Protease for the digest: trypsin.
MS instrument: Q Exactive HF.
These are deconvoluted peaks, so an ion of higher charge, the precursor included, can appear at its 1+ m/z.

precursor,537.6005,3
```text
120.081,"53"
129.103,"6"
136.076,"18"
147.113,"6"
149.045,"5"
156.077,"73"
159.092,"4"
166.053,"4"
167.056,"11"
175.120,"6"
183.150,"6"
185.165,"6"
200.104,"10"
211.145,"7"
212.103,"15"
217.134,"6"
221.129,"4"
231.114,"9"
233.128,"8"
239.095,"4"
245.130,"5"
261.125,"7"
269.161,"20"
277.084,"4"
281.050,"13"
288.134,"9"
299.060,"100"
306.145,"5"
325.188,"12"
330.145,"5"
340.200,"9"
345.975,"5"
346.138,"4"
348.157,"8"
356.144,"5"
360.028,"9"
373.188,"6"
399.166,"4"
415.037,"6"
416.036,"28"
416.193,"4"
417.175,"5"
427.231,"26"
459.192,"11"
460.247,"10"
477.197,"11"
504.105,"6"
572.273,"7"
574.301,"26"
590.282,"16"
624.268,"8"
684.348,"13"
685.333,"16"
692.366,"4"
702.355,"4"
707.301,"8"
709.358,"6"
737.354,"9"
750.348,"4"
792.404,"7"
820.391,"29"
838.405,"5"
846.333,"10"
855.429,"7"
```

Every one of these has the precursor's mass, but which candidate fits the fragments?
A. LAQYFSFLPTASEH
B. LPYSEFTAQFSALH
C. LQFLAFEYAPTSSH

Candidate B: LPYSEFTAQFSALH.

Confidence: 99%
Annotation: 120.081 is imm F, 136.076 is imm Y, 156.077 is y1, 183.150 is a2, 200.104 is int. AQ, 211.145 is b2, 233.128 is int. PY-CO, 261.125 is int. PY, 269.161 is y2, 288.134 is int. FSA-H2O, 306.145 is int. FSA, 330.145 is int. PYS-H2O, 340.200 is y3, 348.157 is int. PYS, 427.231 is y4, 477.197 is int. PYSE, 572.273 is b5-H2O, 574.301 is y5, 590.282 is b5, 624.268 is int. PYSEF, 684.348 is y6-H2O, 685.333 is y6-NH3, 702.355 is y6, 709.358 is a6, 737.354 is b6, 820.391 is b7-H2O, 838.405 is b7